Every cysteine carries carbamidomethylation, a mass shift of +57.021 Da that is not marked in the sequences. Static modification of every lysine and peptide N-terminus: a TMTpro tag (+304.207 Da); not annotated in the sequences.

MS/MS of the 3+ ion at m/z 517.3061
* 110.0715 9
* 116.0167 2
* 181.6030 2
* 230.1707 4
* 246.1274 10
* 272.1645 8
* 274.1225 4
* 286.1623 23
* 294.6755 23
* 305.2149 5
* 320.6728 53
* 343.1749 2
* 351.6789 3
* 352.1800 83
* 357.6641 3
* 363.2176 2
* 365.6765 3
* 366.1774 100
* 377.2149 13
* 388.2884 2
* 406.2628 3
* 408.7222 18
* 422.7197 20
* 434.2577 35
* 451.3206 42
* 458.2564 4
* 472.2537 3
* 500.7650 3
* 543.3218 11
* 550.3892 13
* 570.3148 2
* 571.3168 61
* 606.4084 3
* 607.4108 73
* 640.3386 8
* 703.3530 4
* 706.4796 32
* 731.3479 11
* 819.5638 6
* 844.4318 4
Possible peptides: {"EHCLVGVK": "secure, 99%"}
Elemental formula: C56[13C]14H118N14[15N]4O18S
Calculated mass: 1548.8943 Da
Precursor mass error: +1.4 ppm
Share of listed intensity explained: 67%
Cleavages seen: 7 of 7
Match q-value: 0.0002
Source protein: N(6)-adenosine-methyltransferase catalytic subunit METTL3 (Mettl3, Q8C3P7)
Location: 481-488
Neutral mass: 1548.896 Da
Peak assignments: 366.1774 is b(3) 2+ | 607.4108 is y(3) | 571.3168 is b(2) | 451.3206 is y(1) | 434.2577 is b(1) | 706.4796 is y(4) | 286.1623 is b(2) 2+ | 422.7197 is b(4) 2+ | 550.3892 is y(2) | 543.3218 is a(2) | 731.3479 is b(3) | 246.1274 is int. CL-CO | 110.0715 is immonium H | 819.5638 is y(5) | 305.2149 is whole tag | 844.4318 is b(4) | 703.3530 is a(3) | 274.1225 is int. CL | 472.2537 is b(5) 2+ | 406.2628 is a(1) | 500.7650 is b(6) 2+

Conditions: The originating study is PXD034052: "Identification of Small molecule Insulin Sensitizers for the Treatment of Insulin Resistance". The sample under study is from Mus musculus. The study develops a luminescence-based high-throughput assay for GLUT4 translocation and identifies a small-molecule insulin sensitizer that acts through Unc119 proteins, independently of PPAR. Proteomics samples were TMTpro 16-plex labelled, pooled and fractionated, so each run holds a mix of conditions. Sample details: multiplex: pooled TMTpro-16plex channels of mixed experimental conditions. The sample was digested using trypsin. Fragmentation was carried out by HCD, with Orbitrap Eclipse as the instrument.